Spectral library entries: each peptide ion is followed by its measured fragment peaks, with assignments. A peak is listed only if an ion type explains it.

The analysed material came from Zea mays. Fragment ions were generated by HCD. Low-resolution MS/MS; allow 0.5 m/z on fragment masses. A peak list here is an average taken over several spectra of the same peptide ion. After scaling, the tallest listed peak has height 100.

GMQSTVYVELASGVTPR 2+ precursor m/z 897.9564
136.02	25	immonium Y
171.13	19	b(2)-18
175.14	52	y(1)
272.19	33	y(2)
317.23	18	b(3)
373.25	21	y(3)
529.39	21	y(5)
616.50	28	y(6)
687.45	33	y(7)
800.59	28	y(8)
929.59	43	y(9)
930.64	29	y(9) iso1
1028.70	45	y(10)
1029.68	24	y(10) iso1
1191.71	100	y(11)
1192.72	63	y(11) iso1
1290.80	32	y(12)
1291.74	27	y(12) iso1
1391.81	19	y(13)
1392.81	16	y(13) iso1
1478.90	16	y(14)
Reliability: 99%

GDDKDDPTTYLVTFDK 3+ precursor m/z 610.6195
135.96	95	immonium Y
147.13	30	y(1)
173.11	19	b(2)
244.21	17	y(2)-18
262.16	49	y(2)
409.25	60	y(3)
410.08	13	y(3) iso1
413.84	12	b(8)-18^2
464.26	20	b(9)-18^2
510.30	96	y(4)
511.27	16	y(4) iso1
513.27	11	b(5)-18
531.37	22	b(5)
628.34	19	b(6)-18
646.30	78	b(6)
647.32	19	b(6) iso1
722.53	100	y(6)
723.55	17	y(6) iso1
743.38	13	b(7)
844.48	19	b(8)
885.61	52	y(7)
886.66	12	y(7) iso1
927.46	47	b(9)-18
945.47	30	b(9)
986.60	35	y(8)
987.54	12	y(8) iso1
1108.52	23	b(10)
Reliability: 99%

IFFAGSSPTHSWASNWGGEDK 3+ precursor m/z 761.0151
147.19	19	y(1)
233.20	100	a(2)
261.16	57	b(2)
262.16	32	y(2)
373.24	25	y(3)-18
408.34	18	b(3)
448.28	16	y(4)
505.30	40	y(5)
506.29	14	y(5) iso1
575.37	18	y(10)^2
623.46	14	b(6)
687.53	15	y(12)^2
691.40	17	y(6)
786.58	40	y(14)^2
829.81	14	y(15)^2
892.56	34	y(8)
893.60	24	y(8) iso1
902.09	71	y(17)^2
928.59	20	y(18)-18^2
937.66	63	y(18)^2
963.46	22	y(9)
964.48	16	y(9) iso1
1010.93	61	y(19)^2
1084.68	19	y(20)^2
1149.60	28	y(10)
1236.57	33	y(11)
1237.58	14	y(11) iso1
1373.68	14	y(12)
Reliability: 99%